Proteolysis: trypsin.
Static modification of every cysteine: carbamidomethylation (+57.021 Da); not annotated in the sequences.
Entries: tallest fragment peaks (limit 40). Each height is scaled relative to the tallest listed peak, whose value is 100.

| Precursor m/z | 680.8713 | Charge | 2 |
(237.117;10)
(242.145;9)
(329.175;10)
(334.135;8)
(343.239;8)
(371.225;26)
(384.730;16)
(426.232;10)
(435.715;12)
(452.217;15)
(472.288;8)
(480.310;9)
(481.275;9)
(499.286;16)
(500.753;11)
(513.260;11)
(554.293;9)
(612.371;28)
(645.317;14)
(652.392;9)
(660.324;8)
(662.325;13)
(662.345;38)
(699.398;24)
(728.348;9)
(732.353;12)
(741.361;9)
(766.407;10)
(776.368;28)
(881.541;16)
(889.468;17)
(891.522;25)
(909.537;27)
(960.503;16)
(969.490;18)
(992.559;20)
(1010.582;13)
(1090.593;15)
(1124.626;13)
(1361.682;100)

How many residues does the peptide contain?
13 residues long.

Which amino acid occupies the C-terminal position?
A = alanine.

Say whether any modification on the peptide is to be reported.
Nope.

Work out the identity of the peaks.
y4+ at 452.217, y6+ at 662.345, b4+ at 371.225, b6+ at 612.371, b7+ at 699.398, b9+ at 909.537, b10+ at 1010.582, b11+ at 1124.626, y3-NH3+ at 334.135, y6-NH3+ at 645.317, y7-NH3+ at 732.353, b9-H2O+ at 891.522, b10-H2O+ at 992.559, a9+ at 881.541, int. IQSP at 426.232

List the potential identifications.
LLGSIQSPITNFA 90%; alternatively LLGSQISPITNFA 5%

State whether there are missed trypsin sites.
No.

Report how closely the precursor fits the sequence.
The error is -8.6 ppm, given a calculated m/z of 680.8772.

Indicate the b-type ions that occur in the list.
b4, b6, b7, b9, b10 and b11.